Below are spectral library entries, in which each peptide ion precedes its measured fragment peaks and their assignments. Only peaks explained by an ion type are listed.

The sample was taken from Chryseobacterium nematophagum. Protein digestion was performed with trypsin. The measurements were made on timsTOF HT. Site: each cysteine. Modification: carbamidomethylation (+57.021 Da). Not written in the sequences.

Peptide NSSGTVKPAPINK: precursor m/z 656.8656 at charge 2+
261.156 (2) (y(2)),
429.169 (2) (b(5)-H2O),
447.179 (1) (b(5)),
471.297 (6) (y(4)),
528.239 (1) (b(6)-H2O),
546.254 (1) (b(6)),
547.329 (1) (y(11)-H2O(2+)),
639.383 (13) (y(6)),
647.859 (3) (p-H2O(2+)),
674.346 (1) (b(7)),
750.447 (1) (y(7)-NH3),
767.479 (10) (y(7)),
824.430 (1) (b(9)-H2O),
825.412 (1) (b(9)-NH3),
842.438 (5) (b(9)),
866.546 (2) (y(8)),
967.594 (1) (y(9)),
1024.579 (2) (a(11)),
1024.621 (6) (y(10)),
1052.573 (5) (b(11)),
1111.644 (5) (y(11)),
1166.607 (1) (b(12)),
1198.684 (7) (y(12)),
1312.723 (100) (p)
Reliability: secure, 99%

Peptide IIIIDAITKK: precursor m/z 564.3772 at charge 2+
300.156 (7) (int(IDA)),
340.259 (5) (b(3)),
342.201 (6) (int(IID)),
376.257 (19) (y(3)),
394.746 (4) (y(7)(2+)),
401.206 (6) (int(DAIT)),
413.240 (14) (int(IIDA)),
489.346 (5) (y(4)),
560.380 (27) (y(5)),
657.400 (4) (y(6)-H2O),
675.406 (52) (y(6)),
770.485 (4) (y(7)-H2O),
788.490 (83) (y(7)),
883.571 (3) (y(8)-H2O),
901.573 (100) (y(8)),
1014.656 (19) (y(9))
Reliability: secure, 99%